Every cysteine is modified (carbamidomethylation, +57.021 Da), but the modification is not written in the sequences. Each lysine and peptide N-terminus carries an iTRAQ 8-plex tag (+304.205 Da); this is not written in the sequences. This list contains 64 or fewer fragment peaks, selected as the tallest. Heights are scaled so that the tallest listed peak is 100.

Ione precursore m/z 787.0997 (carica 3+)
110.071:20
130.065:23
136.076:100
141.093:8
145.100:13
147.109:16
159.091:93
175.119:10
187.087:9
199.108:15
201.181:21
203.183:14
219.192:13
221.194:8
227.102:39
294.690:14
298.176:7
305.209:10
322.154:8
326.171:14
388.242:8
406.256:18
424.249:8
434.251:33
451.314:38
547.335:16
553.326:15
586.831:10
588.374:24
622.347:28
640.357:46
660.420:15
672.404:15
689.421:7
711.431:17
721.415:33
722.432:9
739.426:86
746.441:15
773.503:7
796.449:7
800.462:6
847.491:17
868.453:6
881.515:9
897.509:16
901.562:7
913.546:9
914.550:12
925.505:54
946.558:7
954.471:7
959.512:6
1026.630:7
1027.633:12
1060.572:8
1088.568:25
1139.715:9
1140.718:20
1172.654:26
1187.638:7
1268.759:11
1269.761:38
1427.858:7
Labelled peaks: 136.076 Y immonium | 159.091 W immonium | 739.426 b4 | 925.505 b5 | 640.357 b3 | 227.102 PE internal | 451.314 y1 | 721.415 b4-H2O | 622.347 b3-H2O | 1172.654 y8 | 1088.568 b6 | 588.374 y2 | 110.071 H immonium | 406.256 b1 | 847.491 y5 | 711.431 a4 | 897.509 a5 | 199.108 PE-CO internal | 553.326 b2 | 746.441 y4 | 326.171 VPE internal | 294.690 y2^2 | 305.209 tag ion | 586.831 y8^2 | 1060.572 a6 | 424.249 y5^2 | 1187.638 b7 | 946.558 y6 | 689.421 y3
Candidates: {"TFSVWYVPEVTGTHK": "99%"}
Elemental formula: C97[13C]14H167N25[15N]2O29
Calculated monoisotopic mass: 2358.2833 Da
Error: -2.6 ppm
Share of listed intensity explained: 66%
Cleavages seen: 13 of 14
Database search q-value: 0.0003
Residues the ladder does not order: P8-E9
Another precursor seems to contribute: ELLLQPVTISR/2 at m/z 786.98, with 175.119 y1 | 547.335 b2 | 660.420 b3 | 672.404 y6 | 773.503 b4 | 800.462 y7 | 901.562 b5 | 913.546 y8 | 1026.630 y9 | 1139.715 y10

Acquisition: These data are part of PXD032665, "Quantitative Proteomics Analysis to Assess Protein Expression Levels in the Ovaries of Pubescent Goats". The sample was sourced from Capra hircus. Cleaved with trypsin. Source instrument: Q Exactive HF.